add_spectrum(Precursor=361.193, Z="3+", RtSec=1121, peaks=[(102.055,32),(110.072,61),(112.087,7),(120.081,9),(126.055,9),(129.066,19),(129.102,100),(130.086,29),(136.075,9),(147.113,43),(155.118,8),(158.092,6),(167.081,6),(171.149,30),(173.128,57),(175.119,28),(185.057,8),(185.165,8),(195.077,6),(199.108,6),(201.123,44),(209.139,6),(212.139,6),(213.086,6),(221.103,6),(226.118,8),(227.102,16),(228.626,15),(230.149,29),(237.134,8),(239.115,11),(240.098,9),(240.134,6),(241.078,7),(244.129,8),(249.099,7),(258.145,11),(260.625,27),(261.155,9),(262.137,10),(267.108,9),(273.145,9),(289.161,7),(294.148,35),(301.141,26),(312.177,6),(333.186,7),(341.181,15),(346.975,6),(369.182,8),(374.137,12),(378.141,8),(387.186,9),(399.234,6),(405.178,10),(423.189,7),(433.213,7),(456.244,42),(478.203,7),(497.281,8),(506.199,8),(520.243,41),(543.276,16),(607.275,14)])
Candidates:
* VVEQEHVNK (0.95)
Modified residues: none
Elemental formula: C46H76N14O16
Intensity explained: 36%
Bonds covered: 4 of 8
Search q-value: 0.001
From protein: Importin subunit beta-1 (KPNB1, Q9FJD4)
Protein's organism: Arabidopsis thaliana
Specificity: one end was not made by the enzyme
Stretches of unproven order: V1-Q4, H6-V7
Fragment matches:
immonium E	102.055
immonium H	110.072
y(1)-H2O	129.102
y(1)-NH3	130.086
y(1)	147.113
a(2)	171.149
y(2)-NH3	244.129
y(2)	261.155
y(6)-NH3++	369.182
y(7)-H2O++	433.213
b(4)	456.244
y(4)	497.281

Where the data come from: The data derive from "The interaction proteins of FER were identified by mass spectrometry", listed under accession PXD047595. Source species: Arabidopsis thaliana. The sample: genotype: FER-GFP transgenic; treatment: FER-GFP pull-down. The proteins underwent trypsin digestion. The spectra come from Q Exactive Plus, and fragmentation was by HCD.